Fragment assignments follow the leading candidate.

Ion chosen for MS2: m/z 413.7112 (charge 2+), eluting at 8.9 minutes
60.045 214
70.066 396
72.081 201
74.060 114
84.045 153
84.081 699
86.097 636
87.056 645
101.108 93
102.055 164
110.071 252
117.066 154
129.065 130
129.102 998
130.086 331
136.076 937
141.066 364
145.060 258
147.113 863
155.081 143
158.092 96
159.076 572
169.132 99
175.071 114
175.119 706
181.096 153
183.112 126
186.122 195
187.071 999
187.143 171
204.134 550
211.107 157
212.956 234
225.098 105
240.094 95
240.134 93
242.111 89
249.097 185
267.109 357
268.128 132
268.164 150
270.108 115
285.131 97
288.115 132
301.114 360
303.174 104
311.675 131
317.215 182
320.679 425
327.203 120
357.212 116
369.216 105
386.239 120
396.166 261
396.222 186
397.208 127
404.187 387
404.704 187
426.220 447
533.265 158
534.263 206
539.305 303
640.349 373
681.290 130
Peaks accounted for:
y1	175.119
y3	426.220
y4	539.305
y5	640.349
y5++	320.679
b2	187.071
b3	288.115
y1-NH3	158.092
y5-H2O++	311.675
b3-H2O	270.108
a2	159.076
precursor-H2O++	404.704
immonium T	74.060
immonium E-H2O	84.045
immonium L/I	86.097
immonium N	87.056
immonium E	102.055
immonium H	110.071
Proposed sequence: GETLNHR (confidence 0.85)
Chemical formula: C33H55N13O12; Calculated mass: 825.4093 Da; Error: -1.8 ppm; Matched intensity: 36%; Bond coverage: 4 of 6; Source protein: Retinol dehydrogenase 13 (RDH13, A0AAA9SGR5); Residues: 84-90

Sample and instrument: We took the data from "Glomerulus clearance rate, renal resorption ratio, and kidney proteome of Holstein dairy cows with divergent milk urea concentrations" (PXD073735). This sample is of Bos taurus origin. Experimental condition: strain: German Holstein; material: kidney cortex and medulla; medium: total mixed ration, 15% crude protein. Proteins were digested with trypsin. Instrument = Q Exactive HF.